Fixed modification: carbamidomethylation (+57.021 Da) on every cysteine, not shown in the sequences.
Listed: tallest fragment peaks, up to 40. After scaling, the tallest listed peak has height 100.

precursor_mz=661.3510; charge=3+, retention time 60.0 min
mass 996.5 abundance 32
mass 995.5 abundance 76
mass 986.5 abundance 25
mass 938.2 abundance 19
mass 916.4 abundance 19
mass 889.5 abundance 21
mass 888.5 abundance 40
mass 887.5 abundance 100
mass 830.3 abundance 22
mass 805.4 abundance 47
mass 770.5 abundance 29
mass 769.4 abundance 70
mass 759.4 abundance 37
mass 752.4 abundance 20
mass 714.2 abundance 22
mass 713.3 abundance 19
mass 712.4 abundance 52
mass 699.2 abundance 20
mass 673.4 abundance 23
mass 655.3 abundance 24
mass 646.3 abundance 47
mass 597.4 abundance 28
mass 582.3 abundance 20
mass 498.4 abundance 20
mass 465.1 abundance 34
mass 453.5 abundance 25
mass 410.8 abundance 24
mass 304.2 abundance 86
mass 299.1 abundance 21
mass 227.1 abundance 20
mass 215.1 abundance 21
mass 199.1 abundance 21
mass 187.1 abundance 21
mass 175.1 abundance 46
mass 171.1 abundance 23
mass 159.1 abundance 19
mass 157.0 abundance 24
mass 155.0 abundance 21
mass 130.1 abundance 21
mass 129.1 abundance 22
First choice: RVVELDGPEVGALQVDER via the M+1 peak
Estimated confidence: very likely
Modifications: none; Theoretical neutral mass: 1980.0276 Da; Cleavages seen: 9 of 17; Order taken from the database: R1-L5, P8-E9, G11-A12, Q14-D16
Peak assignments:
mass 996.5 abundance 32 annotation b9 iso1
mass 995.5 abundance 76 annotation b9
mass 986.5 abundance 25 annotation y9
mass 938.2 abundance 19 annotation unassigned
mass 916.4 abundance 19 annotation unassigned
mass 889.5 abundance 21 annotation unassigned
mass 888.5 abundance 40 annotation y8 iso1
mass 887.5 abundance 100 annotation y8
mass 830.3 abundance 22 annotation y7 or b16-H2O++
mass 805.4 abundance 47 annotation unassigned
mass 770.5 abundance 29 annotation b7 iso1
mass 769.4 abundance 70 annotation b7
mass 759.4 abundance 37 annotation y6
mass 752.4 abundance 20 annotation b7-NH3
mass 714.2 abundance 22 annotation unassigned
mass 713.3 abundance 19 annotation b6 iso1
mass 712.4 abundance 52 annotation b6
mass 699.2 abundance 20 annotation unassigned
mass 673.4 abundance 23 annotation unassigned
mass 655.3 abundance 24 annotation precursor-H2O+++
mass 646.3 abundance 47 annotation y5
mass 597.4 abundance 28 annotation b5
mass 582.3 abundance 20 annotation unassigned
mass 498.4 abundance 20 annotation b9++
mass 465.1 abundance 34 annotation unassigned
mass 453.5 abundance 25 annotation unassigned
mass 410.8 abundance 24 annotation unassigned
mass 304.2 abundance 86 annotation y2
mass 299.1 abundance 21 annotation b5++
mass 227.1 abundance 20 annotation unassigned
mass 215.1 abundance 21 annotation unassigned
mass 199.1 abundance 21 annotation unassigned
mass 187.1 abundance 21 annotation unassigned
mass 175.1 abundance 46 annotation y1
mass 171.1 abundance 23 annotation unassigned
mass 159.1 abundance 19 annotation unassigned
mass 157.0 abundance 24 annotation unassigned
mass 155.0 abundance 21 annotation unassigned
mass 130.1 abundance 21 annotation unassigned
mass 129.1 abundance 22 annotation a1 or b2++

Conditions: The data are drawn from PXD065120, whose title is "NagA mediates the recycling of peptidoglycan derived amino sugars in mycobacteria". Organism: Mycolicibacterium smegmatis. Digestion of the proteins employed trypsin. Which instrument? Orbitrap Fusion. MS2 resolution: low (0.5 m/z tolerance).